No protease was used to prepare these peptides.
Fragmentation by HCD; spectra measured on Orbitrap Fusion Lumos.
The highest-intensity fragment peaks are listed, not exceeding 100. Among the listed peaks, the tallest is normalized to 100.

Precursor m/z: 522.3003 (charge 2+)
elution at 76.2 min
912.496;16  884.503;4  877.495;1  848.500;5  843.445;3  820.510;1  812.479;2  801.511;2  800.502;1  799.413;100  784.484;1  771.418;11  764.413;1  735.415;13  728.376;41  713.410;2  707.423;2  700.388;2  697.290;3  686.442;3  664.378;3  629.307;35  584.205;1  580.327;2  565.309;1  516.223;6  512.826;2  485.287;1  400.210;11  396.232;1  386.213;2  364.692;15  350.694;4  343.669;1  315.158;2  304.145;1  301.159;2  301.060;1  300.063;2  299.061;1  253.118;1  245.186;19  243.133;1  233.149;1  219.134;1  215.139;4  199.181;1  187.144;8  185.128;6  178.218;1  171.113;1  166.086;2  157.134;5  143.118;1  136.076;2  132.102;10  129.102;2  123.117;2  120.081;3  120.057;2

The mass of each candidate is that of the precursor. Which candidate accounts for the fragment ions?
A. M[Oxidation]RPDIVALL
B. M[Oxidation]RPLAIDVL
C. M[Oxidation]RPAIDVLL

Answer: A, M[Oxidation]RPDIVALL. Matched b and y fragment ions: 11 for A, 3 for B and 6 for C.

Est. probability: 0.99
Labelled peaks: 132.102 (y1+); 245.186 (y2+); 304.145 (b2+); 516.223 (b4+); 629.307 (b5+); 315.158 (b5++); 728.376 (b6+); 364.692 (b6++); 799.413 (b7+); 400.210 (b7++); 912.496 (b8+); 565.309 (b5-CH4SO+); 664.378 (b6-CH4SO+); 735.415 (b7-CH4SO+); 848.500 (b8-CH4SO+); 771.418 (a7+); 884.503 (a8+); 143.118 (internal VA-CO); 157.134 (internal AL-CO); 171.113 (internal VA); 185.128 (internal AL)